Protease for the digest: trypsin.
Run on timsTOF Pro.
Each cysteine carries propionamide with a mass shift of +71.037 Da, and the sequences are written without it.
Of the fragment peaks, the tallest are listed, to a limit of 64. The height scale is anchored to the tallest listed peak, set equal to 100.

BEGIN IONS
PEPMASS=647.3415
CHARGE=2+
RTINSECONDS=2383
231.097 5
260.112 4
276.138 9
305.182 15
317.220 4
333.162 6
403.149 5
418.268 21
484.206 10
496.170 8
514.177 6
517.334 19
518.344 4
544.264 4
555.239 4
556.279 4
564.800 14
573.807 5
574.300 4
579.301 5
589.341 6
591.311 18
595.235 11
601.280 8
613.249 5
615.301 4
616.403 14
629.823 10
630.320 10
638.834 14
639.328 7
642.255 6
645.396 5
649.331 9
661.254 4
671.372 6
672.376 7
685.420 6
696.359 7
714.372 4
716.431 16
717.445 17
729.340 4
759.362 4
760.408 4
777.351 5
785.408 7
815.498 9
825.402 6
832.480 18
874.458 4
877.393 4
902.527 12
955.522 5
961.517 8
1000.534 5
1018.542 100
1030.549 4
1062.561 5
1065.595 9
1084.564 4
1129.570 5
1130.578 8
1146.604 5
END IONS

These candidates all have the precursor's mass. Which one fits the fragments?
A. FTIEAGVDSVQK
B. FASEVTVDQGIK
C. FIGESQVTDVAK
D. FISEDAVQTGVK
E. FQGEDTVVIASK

Option E, FQGEDTVVIASK. In terms of matched b and y ions, the counts are 2 for A, 4 for B, 4 for C, 2 for D and 13 for E.

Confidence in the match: high
Explained peaks: 305.182 is y3+ | 418.268 is y4+ | 517.334 is y5+ | 616.403 is y6+ | 717.445 is y7+ | 832.480 is y8+ | 961.517 is y9+ | 1018.542 is y10+ | 1146.604 is y11+ | 573.807 is y11++ | 276.138 is b2+ | 333.162 is b3+ | 777.351 is b7+ | 1000.534 is y10-H2O+ | 564.800 is y11-H2O++ | 661.254 is b6-NH3+ | 1129.570 is b11-H2O+ | 638.834 is prec-NH3++ | 403.149 is internal GEDT